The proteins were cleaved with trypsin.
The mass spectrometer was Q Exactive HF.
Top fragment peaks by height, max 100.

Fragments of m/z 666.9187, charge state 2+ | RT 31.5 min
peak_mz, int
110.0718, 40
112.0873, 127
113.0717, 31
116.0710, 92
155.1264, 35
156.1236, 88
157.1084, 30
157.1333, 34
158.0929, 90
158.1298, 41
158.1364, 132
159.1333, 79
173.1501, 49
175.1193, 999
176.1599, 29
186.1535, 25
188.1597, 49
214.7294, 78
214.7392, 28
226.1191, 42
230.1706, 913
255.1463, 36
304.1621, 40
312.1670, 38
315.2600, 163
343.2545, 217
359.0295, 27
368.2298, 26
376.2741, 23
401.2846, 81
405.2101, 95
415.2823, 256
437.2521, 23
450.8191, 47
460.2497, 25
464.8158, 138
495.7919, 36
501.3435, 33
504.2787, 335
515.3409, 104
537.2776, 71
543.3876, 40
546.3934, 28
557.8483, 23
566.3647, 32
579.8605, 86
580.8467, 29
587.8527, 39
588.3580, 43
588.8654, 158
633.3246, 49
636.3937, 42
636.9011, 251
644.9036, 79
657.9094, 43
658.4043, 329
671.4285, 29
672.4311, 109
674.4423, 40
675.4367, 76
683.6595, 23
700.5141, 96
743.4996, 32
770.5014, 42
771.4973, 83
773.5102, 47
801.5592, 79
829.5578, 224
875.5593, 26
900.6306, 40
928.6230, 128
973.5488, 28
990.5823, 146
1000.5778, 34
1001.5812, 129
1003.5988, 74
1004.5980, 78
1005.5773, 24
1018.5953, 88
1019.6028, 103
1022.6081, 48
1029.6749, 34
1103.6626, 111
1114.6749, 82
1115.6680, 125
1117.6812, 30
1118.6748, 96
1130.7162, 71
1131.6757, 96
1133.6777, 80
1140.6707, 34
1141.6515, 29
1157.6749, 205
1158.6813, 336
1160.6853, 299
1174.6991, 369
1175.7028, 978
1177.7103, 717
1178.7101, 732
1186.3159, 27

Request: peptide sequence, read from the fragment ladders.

The precursor is at m/z 666.9187, its charge is 2+, and its neutral mass is 1331.823 Da.

y series, read from the C-terminus, beginning at water plus a proton (19.018):
y1 175.1193: +156.1015 = R
y2 304.1621: +129.0428 = E
y3 405.2101: +101.0480 = T
y4 504.2787: +99.0686 = V
y5 633.3246: +129.0459 = E
y6 990.5823: +357.2577 = K(+229.16)
Remaining mass between the last y ion and MH+: 342.25 = L/I with the terminal +229.16

b ions: N-terminus first, starting mass one proton (1.007):
b1 343.2545: +342.2472 = L/I with the terminal +229.16
b2 700.5141: +357.2596 = K(+229.16)
b3 829.5578: +129.0437 = E
b4 928.6230: +99.0652 = V
b5 1029.6749: +101.0519 = T
Gap between the last b ion and the whole peptide (MH+, less water): 285.14 = a gap, perhaps E + R, or V + W

Result: [TMT6plex]-IK[TMT6plex]EVTER, 1331.818 Da (calculated). The ladders do not distinguish L from I.

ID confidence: 99%
Peak identities: {"112.0873": "immonium R-NH3", "157.1084": "y1-H2O", "158.0929": "y1-NH3", "175.1193": "y1", "230.1706": "intact tag", "304.1621": "y2", "315.2600": "a1", "343.2545": "b1", "405.2101": "y3", "464.8158": "b4(2+)", "495.7919": "y6(2+)", "504.2787": "y4", "515.3409": "b5(2+)", "579.8605": "b6(2+)", "633.3246": "y5", "657.9094": "parent-H2O(2+)", "658.4043": "parent-NH3(2+)", "700.5141": "b2", "801.5592": "a3", "829.5578": "b3", "900.6306": "a4", "928.6230": "b4", "973.5488": "y6-NH3", "990.5823": "y6", "1029.6749": "b5"}